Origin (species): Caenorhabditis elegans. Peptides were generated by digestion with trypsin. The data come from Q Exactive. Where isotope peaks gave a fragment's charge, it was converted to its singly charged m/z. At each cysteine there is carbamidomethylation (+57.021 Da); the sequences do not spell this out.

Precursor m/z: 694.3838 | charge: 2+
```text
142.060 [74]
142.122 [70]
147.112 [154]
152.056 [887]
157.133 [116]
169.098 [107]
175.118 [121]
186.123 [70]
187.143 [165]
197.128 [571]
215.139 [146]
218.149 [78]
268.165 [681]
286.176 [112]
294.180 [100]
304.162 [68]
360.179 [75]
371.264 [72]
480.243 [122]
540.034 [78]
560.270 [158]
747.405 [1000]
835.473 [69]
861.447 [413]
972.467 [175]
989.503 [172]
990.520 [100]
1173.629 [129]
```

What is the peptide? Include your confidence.
ITAIQNPGLGEFK
Confidence: confident

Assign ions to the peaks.
147.112  y_1
187.143  a_2
197.128  b_2-H2O
215.139  b_2
268.165  b_3-H2O
286.176  b_3
294.180  y_2
480.243  y_4
747.405  y_7
861.447  y_8
972.467  y_9-NH3
989.503  y_9
1173.629  y_11

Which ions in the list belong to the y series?
y1, y2, y4, y7, y8, y9 and y11.